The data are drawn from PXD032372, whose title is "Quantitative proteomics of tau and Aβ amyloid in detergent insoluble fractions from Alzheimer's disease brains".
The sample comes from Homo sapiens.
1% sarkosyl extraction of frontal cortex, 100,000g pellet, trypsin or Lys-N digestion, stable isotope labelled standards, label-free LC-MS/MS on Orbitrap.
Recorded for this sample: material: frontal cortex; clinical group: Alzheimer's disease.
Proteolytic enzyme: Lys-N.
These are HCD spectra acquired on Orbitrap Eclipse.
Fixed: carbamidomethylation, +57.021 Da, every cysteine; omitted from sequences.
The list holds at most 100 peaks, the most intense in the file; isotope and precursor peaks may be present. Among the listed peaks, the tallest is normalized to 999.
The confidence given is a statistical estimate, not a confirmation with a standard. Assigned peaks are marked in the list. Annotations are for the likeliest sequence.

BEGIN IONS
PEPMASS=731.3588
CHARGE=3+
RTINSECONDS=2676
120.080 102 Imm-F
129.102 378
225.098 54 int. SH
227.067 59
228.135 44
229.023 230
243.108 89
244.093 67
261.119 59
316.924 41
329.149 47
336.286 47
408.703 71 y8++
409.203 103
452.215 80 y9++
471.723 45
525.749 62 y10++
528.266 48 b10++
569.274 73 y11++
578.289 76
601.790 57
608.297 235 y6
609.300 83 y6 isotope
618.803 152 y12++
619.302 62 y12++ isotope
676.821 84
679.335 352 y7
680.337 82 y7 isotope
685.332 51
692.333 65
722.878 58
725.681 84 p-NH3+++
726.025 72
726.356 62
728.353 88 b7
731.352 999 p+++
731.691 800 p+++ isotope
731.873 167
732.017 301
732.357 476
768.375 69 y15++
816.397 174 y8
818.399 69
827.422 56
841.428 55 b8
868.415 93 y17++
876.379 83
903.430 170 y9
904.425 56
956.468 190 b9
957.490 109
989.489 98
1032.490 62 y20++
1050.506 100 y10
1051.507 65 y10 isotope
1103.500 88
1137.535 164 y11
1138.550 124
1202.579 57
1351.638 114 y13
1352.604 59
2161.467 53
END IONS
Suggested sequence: KAQEAEALDVSFSHASSSART [very high, 99%]
Modifications: none
Monoisotopic mass: 2191.0505 Da
Precursor error: +1.8 ppm
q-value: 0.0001
Residues whose order the peaks leave open: A2-E4, A5-E6, S16-T21